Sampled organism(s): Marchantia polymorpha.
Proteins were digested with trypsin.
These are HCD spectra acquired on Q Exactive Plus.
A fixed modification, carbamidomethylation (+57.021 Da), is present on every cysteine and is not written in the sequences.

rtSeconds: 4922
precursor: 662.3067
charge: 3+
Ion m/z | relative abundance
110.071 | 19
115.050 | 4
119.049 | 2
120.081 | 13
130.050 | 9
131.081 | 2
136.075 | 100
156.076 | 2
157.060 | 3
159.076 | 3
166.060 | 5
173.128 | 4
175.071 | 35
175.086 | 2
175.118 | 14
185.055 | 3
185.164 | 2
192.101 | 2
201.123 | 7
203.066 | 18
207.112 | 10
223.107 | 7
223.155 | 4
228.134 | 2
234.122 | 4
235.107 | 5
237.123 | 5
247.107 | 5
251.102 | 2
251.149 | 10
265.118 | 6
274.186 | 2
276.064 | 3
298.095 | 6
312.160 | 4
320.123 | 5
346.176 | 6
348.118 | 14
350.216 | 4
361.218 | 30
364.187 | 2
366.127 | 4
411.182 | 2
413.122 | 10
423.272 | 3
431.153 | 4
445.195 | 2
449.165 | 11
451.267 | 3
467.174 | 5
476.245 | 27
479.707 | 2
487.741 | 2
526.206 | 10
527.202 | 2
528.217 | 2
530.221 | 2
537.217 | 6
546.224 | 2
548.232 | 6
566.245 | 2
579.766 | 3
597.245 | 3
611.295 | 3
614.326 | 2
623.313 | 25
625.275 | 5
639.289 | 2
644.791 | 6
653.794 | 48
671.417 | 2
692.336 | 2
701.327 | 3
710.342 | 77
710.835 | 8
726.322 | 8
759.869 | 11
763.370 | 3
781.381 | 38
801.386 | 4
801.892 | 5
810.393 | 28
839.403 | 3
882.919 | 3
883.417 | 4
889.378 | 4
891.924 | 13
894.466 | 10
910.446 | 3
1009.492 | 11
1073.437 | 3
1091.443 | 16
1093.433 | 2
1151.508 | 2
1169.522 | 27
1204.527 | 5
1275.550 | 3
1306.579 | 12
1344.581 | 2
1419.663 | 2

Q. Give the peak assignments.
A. immonium Y at 136.08 | y6 at 710.34 | y11++ at 653.79 | y7 at 781.38 | a2 at 175.07 | y3 at 361.22 | y14++ at 810.39 | y4 at 476.25 | y10 at 1169.52 | y5 at 623.31 | immonium H at 110.07 | b2 at 203.07 | b9 at 1091.44 | b3-H2O at 348.12 | y1 at 175.12 | immonium F at 120.08 | y15++ at 891.92 | y11 at 1306.58 | b4-H2O at 449.17 | y13++ at 759.87 | y9 at 1009.49 | SF-CO internal at 207.11 | IHCD internal at 526.21 | y8 at 894.47 | HCD internal at 413.12 | IH internal at 251.15 | TV internal at 201.12 | SY-CO internal at 223.11 | b5-H2O at 548.23 | YTV-H2O internal at 346.18 | YT internal at 265.12 | b9-H2O++ at 537.22 | y11-H2O++ at 644.79 | HC internal at 298.10 | b4 at 467.17 | YT-H2O internal at 247.11 | b10 at 1204.53 | y14-H2O++ iso1 at 801.89 | SF internal at 235.11 | YT-CO internal at 237.12 | TV-CO internal at 173.13 | y5++ at 312.16 | y14-H2O++ at 801.39 | y15-NH3++ at 883.42 | b3 at 366.13 | VIH internal at 350.22 | IH-CO internal at 223.16 | b9-H2O at 1073.44 | b2-H2O at 185.06 | AS internal at 159.08 | TVIH internal at 451.27 | CD internal at 276.06 | y15-H2O++ at 882.92 | y7-H2O at 763.37 | y12-H2O++ at 701.33 | y6-H2O at 692.34 | b9++ at 546.22 | y2 at 274.19 | IHC internal at 411.18 | b8-H2O++ at 479.71 | YTV internal at 364.19 | b12-H2O at 1344.58 | y12 at 1419.66 | SY internal at 251.10 | AS-CO internal at 131.08 | y10-H2O at 1151.51 | b5 at 566.25

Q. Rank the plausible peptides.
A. {"DSYTVIHCDLASFDSVR": "almost certain, 99%"}